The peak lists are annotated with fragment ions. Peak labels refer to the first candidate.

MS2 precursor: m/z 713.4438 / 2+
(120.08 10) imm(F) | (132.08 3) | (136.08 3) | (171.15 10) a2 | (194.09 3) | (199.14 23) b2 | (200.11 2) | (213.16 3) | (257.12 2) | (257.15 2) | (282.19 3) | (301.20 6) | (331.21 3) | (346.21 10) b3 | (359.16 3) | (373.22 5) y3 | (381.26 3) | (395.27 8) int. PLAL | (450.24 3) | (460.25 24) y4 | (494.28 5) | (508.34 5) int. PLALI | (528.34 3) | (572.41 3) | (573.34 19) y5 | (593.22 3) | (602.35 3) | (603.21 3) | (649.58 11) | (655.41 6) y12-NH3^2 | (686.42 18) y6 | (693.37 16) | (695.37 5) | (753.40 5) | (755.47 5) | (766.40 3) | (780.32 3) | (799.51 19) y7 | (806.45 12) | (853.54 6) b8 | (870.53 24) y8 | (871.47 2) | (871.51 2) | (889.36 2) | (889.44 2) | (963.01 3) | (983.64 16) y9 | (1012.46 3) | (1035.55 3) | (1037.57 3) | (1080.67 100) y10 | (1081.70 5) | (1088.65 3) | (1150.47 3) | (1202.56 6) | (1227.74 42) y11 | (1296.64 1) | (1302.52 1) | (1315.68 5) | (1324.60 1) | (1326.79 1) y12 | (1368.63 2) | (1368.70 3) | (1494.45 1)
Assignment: VVFPLALILSPTR [0.99]
Mods: none
Elemental formula: C69H116N16O16
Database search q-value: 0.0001
Neutral mass: 1424.873 Da
Residues the ladder does not order: P11-R13

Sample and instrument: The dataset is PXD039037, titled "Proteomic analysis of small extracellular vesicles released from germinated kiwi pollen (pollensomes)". Taxon: Actinidia chinensis. The sample: material: extracellular vesicles from pollen; treatment: germinated pollen; medium: germination medium (10% sucrose, boric acid, calcium nitrate). The digesting enzyme was trypsin. Analysis was carried out on TripleTOF 6600.